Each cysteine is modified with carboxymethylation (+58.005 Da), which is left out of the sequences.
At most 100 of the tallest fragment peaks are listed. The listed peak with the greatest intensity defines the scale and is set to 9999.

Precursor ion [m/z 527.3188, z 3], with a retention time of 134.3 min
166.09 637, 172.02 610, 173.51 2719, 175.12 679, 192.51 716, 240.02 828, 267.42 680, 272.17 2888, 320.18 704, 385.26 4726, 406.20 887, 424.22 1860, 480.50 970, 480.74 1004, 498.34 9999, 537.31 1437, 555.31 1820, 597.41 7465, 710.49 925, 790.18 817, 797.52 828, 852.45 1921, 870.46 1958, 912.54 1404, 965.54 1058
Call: SGPSLLIDSLVLLPR
Estimated probability: 0.99
PTMs: none
Elemental formula: C72H126N18O21
Calculated mass: 1578.9345 Da
Matched intensity: 79%
Bond coverage: 9 of 14
Specificity: one end was not made by the enzyme
Residues whose order the peaks leave open: S1-L6
Peak annotations: 175.12 (y1), 272.17 (y2), 385.26 (y3), 498.34 (y4), 597.41 (y5), 710.49 (y6), 797.52 (y7), 912.54 (y8), 555.31 (b6), 870.46 (b9), 424.22 (b5-H2O), 537.31 (b6-H2O), 852.45 (b9-H2O), 965.54 (b10-H2O)

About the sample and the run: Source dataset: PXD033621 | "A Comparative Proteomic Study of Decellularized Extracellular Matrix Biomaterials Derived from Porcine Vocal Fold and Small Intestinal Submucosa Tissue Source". Sampled organism(s): Sus scrofa. Recorded for this sample: material: vocal fold; treatment: decellularized. The sample was digested using trypsin. These spectra were measured on Orbitrap Fusion.